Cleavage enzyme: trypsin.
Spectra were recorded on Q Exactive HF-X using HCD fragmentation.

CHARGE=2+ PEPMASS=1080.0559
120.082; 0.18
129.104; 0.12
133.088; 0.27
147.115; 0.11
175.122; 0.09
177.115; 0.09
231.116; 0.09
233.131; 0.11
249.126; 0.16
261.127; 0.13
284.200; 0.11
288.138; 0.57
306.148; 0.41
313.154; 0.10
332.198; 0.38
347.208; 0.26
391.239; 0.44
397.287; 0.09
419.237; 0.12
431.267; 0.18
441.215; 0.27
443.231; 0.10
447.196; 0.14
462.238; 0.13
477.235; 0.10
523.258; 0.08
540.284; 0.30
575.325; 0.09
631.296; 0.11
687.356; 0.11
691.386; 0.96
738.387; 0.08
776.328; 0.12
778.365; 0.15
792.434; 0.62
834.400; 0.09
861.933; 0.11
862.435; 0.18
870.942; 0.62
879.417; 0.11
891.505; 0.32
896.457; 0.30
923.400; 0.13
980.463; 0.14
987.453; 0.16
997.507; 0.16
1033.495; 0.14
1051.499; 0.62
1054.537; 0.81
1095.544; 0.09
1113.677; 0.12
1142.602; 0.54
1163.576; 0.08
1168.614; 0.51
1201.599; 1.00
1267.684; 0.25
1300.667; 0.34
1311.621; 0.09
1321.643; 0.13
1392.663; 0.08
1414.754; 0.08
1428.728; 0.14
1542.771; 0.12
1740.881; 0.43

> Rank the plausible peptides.
FTGLPTNQVFGTGTYLDTAR 99%

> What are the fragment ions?
120.082 Imm-F; 175.122 y1; 231.116 b2-H2O; 249.126 b2; 288.138 b3-H2O; 306.148 b3; 313.154 int PTN; 347.208 y3; 391.239 a4; 419.237 b4; 441.215 int PTNQ; 443.231 int TNQV; 462.238 y4; 540.284 int PTNQV; 575.325 y5; 687.356 int PTNQVF; 738.387 y6; 861.933 y16-H2O^2; 862.435 y16-NH3^2; 870.942 y16^2; 896.457 y8; 997.507 y9; 1054.537 y10; 1201.599 y11; 1300.667 y12; 1428.728 y13; 1542.771 y14; 1740.881 y16
Another precursor seems to contribute: VLALLADAAGTGSELNSVNESK, 2+, precursor 1080.08. Ions: 147.115 y1; 284.200 b3; 397.287 b4; 477.235 y4; 1321.643 y13